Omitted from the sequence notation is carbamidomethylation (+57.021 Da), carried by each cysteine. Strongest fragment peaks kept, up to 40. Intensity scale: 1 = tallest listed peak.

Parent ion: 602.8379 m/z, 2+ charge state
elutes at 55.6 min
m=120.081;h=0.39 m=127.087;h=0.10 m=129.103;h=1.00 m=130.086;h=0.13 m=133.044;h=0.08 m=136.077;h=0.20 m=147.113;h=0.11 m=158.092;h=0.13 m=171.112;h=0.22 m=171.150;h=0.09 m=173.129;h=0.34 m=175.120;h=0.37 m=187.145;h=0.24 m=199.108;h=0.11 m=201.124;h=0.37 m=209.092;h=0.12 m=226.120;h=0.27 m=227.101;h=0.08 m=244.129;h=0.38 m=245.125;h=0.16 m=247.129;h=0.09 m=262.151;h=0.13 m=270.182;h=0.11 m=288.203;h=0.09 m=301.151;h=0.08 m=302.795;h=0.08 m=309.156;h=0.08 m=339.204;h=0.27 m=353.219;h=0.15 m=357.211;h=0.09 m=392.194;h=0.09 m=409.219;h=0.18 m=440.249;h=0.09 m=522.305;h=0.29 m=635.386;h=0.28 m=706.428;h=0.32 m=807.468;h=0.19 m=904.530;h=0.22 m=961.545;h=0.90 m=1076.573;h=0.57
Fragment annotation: imm. F (120.081) | y1-17 (158.092) | internal PT-28 (171.112) | y1 (175.120) | internal PT (199.108) | b2-18 (226.120) | b2-17 (227.101) | b2 (244.129) | y2-17 (245.125) | y2 (262.151) | b3 (301.151) | y3-17 (392.194) | y3 (409.219) | y4 (522.305) | y5 (635.386) | y6 (706.428) | y7 (807.468) | y8 (904.530) | y9 (961.545) | y10 (1076.573)
Best candidate: KDGPTALIFSR
Probability correct: 99%
Mods: none | Monoisotopic mass: 1203.6612 Da | Cleavages seen: 10 of 10 | Organism: Proteus mirabilis | Residues whose order the peaks leave open: none

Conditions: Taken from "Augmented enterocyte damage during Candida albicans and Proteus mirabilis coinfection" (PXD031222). Species listed for the study: Candida albicans and Proteus mirabilis HI4320. Conditions of this sample: strain: HI4320; medium: KBM cell culture medium; treatment: none (unconditioned medium); time: 5 h. The digesting enzyme was trypsin. MS/MS acquired on Q Exactive HF.